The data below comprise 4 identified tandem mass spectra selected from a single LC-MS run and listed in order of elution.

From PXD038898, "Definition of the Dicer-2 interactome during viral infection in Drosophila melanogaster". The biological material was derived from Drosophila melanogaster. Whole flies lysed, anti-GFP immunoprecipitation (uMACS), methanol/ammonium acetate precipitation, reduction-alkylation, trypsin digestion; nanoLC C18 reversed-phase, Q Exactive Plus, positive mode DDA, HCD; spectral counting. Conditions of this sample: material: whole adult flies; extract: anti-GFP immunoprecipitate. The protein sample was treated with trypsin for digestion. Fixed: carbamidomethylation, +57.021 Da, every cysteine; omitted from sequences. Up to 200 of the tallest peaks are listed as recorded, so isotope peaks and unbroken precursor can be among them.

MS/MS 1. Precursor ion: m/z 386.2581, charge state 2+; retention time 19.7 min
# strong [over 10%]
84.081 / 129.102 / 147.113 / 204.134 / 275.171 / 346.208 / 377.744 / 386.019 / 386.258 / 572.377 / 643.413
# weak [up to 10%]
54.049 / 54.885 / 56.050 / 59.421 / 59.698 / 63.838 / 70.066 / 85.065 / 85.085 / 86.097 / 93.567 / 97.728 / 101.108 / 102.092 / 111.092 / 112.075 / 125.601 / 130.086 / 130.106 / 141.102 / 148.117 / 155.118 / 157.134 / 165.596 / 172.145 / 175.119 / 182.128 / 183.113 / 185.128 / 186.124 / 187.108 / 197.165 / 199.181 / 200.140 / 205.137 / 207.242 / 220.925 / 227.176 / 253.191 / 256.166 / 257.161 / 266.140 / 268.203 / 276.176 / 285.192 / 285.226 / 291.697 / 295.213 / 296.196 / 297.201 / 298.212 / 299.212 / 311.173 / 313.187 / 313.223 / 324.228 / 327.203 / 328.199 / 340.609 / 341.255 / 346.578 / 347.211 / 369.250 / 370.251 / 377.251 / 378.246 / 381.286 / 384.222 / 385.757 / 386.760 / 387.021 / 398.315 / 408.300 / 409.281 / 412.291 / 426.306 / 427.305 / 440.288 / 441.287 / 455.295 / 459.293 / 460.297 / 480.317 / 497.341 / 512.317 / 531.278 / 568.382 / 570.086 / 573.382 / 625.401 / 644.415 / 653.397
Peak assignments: {"147.113": "y1 +K", "204.134": "y2 +G", "275.171": "y3 +A", "346.208": "y4 +A", "459.293": "y5 +I", "572.377": "y6 +L", "643.413": "y7 +A", "200.140": "b2 +KA", "313.223": "b3 +L", "426.306": "b4 +I", "497.341": "b5 +A", "568.382": "b6 +A", "625.401": "b7 +G", "129.102": "y1-H2O", "130.086": "y1-NH3", "186.124": "y2-H2O", "187.108": "y2-NH3", "257.161": "y3-H2O", "328.199": "y4-H2O", "182.128": "b2-H2O", "183.113": "b2-NH3", "295.213": "b3-H2O", "296.196": "b3-NH3", "408.300": "b4-H2O", "409.281": "b4-NH3", "480.317": "b5-NH3", "101.108": "a1", "172.145": "a2", "285.226": "a3", "398.315": "a4", "377.251": "p-H2O^2+", "377.744": "p-NH3^2+", "386.258": "p^2+", "157.134": "int(AL-CO)", "185.128": "int(AL)", "199.181": "int(LI-CO)", "227.176": "int(LI)", "256.166": "int(IAA)", "298.212": "int(ALI)", "313.187": "int(IAAG)", "369.250": "int(ALIA)", "84.081": "immonium K-NH3", "86.097": "immonium L/I", "85.085": "immonium K-NH3 isotope", "130.106": "y1-H2O isotope", "148.117": "y1 isotope", "205.137": "y2 isotope", "276.176": "y3 isotope", "297.201": "b3-NH3 isotope", "299.212": "int(ALI) isotope", "347.211": "y4 isotope", "370.251": "int(ALIA) isotope", "378.246": "p-NH3^2+ isotope", "386.760": "p^2+ isotope", "460.297": "y5 isotope", "573.382": "y6 isotope", "644.415": "y7 isotope"}
Best hit: KALIAAGK [0.99]
Calculated mass: 770.5014 Da
Precursor mass error: +0.3 ppm
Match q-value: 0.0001

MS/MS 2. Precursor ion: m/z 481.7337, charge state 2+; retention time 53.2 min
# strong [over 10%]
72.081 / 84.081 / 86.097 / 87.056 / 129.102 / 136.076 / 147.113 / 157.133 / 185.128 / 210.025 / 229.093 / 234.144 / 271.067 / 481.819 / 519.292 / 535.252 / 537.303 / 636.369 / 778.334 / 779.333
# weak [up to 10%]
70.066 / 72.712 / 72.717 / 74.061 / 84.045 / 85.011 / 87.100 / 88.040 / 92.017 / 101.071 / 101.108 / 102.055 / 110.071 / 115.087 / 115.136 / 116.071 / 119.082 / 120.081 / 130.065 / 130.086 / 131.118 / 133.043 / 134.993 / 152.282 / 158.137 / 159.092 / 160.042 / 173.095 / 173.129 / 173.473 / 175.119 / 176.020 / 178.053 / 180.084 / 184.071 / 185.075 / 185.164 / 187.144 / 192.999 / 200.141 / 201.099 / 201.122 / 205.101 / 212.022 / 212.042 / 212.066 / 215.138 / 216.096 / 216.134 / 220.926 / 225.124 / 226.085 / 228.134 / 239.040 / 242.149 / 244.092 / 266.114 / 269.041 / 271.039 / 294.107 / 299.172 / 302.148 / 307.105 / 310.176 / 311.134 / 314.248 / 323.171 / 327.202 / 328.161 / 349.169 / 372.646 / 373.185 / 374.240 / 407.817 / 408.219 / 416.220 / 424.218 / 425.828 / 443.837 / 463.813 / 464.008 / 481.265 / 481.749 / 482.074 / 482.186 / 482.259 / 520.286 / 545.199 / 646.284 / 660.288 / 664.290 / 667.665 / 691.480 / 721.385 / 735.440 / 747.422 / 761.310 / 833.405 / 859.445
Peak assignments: {"147.113": "y1 +K", "234.144": "y2 +S", "349.169": "y3 +D", "535.252": "y4 +W", "664.290": "y5 +E", "778.334": "y6 +N", "185.128": "b2 +AL", "299.172": "b3 +N", "129.102": "y1-H2O", "130.086": "y1-NH3", "216.134": "y2-H2O", "646.284": "y5-H2O", "761.310": "y6-NH3", "157.133": "a2", "545.199": "int(NEWD)", "84.045": "immonium E-H2O", "84.081": "immonium K-NH3", "86.097": "immonium L/I", "87.056": "immonium N", "88.040": "immonium D", "101.108": "immonium K", "102.055": "immonium E", "159.092": "immonium W", "87.100": "immonium L/I isotope", "158.137": "a2 isotope", "779.333": "y6 isotope"}
Best hit: ALNEWDSK [0.99]
Calculated mass: 961.4505 Da
Precursor mass error: +2.4 ppm
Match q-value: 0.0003
Another precursor seems to contribute: NNVVINYK (2+), giving b2 229.093, y2 310.176, b3 328.161, y3 424.218, y4 537.303, y5 636.369, y6 735.440

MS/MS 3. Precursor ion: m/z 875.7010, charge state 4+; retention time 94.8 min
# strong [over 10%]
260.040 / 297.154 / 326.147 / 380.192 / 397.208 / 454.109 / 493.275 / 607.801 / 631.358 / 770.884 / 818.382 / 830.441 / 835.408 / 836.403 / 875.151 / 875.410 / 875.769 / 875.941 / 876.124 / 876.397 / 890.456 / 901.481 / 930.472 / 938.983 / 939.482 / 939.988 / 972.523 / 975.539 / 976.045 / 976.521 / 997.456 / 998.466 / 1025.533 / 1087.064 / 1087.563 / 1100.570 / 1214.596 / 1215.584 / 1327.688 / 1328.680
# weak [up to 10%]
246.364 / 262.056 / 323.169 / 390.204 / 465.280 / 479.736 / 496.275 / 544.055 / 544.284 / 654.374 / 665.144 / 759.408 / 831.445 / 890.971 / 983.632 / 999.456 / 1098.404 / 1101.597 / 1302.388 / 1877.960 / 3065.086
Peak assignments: {"390.204": "y3 +QSR", "631.358": "y5 +QL", "759.408": "y6 +Q", "830.441": "y7 +A", "901.481": "y8 +A", "972.523": "y9 +A", "1100.570": "y10 +Q", "890.456": "y16^2+", "938.983": "y17^2+ +P", "1087.064": "y20^2+ +PQA", "380.192": "b5", "835.408": "b9", "1214.596": "b13", "1327.688": "b14 +I", "930.472": "y17-NH3^2+", "818.382": "b9-NH3", "297.154": "int(QAP)", "323.169": "int(PPQ)", "493.275": "int(PPQGI)", "831.445": "y7 isotope", "939.482": "y17^2+ isotope", "939.988": "y17^2+ 2nd isotope", "1087.563": "y20^2+ isotope", "1328.680": "b14 isotope"}
Best hit: AGPGPQQQAPPQGIPQAPPPTQQQQAAAQQLQSR [0.90]
Calculated mass: 3498.7716 Da
Precursor mass error: +0.9 ppm
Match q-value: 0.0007

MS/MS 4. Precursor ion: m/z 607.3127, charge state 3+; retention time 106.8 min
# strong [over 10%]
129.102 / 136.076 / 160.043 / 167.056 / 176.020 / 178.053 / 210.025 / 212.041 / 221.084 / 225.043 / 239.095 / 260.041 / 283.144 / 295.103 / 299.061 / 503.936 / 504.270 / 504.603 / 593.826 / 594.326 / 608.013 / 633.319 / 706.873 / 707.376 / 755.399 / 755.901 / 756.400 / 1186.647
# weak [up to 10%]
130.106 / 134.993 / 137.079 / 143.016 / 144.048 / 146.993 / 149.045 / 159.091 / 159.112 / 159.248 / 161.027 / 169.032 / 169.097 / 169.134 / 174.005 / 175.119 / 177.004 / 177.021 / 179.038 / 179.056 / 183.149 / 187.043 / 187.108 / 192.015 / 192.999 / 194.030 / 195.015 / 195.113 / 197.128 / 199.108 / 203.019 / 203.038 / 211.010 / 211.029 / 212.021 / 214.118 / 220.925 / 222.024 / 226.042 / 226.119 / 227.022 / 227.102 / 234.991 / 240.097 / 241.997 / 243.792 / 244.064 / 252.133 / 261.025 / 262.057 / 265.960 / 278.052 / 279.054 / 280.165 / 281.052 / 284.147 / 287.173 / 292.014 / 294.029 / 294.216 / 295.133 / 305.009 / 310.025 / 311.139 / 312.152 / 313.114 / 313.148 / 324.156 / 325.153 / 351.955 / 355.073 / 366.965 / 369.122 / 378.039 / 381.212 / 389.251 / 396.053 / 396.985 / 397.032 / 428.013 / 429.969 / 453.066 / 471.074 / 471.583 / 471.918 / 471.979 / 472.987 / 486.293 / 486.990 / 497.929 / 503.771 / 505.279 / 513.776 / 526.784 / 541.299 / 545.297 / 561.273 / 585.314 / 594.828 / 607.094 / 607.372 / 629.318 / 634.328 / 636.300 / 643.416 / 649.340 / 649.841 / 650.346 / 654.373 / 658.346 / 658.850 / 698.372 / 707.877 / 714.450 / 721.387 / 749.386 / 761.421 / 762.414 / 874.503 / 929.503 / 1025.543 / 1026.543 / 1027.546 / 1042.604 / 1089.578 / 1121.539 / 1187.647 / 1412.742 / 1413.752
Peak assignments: {"175.119": "y1 +R", "389.251": "y3 +IT", "633.319": "y5 +ED", "761.421": "y6 +K", "381.212": "y6^2+", "874.503": "y7 +L", "545.297": "y9^2+ +SQ", "1186.647": "y10 +P", "593.826": "y10^2+", "658.346": "y11^2+ +E", "1412.742": "y12 +P", "706.873": "y12^2+", "471.583": "y12^3+", "755.399": "y13^2+ +P", "503.936": "y13^3+", "311.139": "b2 +FY", "649.340": "y11-H2O^2+", "283.144": "a2", "313.148": "int(PSQ)", "324.156": "int(PPE)", "636.300": "int(PPEPSQ)", "136.076": "immonium Y", "137.079": "immonium Y isotope", "284.147": "a2 isotope", "471.918": "y12^3+ isotope", "504.270": "y13^3+ isotope", "504.603": "y13^3+ 2nd isotope", "594.326": "y10^2+ isotope", "594.828": "y10^2+ 2nd isotope", "634.328": "y5 isotope", "649.841": "y11-H2O^2+ isotope", "650.346": "y11-H2O^2+ 2nd isotope", "658.850": "y11^2+ isotope", "707.376": "y12^2+ isotope", "707.877": "y12^2+ 2nd isotope", "755.901": "y13^2+ isotope", "756.400": "y13^2+ 2nd isotope", "1187.647": "y10 isotope", "1413.752": "y12 isotope"}
Best hit: FYPPEPSQLKEDITR [0.99]
Calculated mass: 1818.9152 Da
Precursor mass error: +0.6 ppm
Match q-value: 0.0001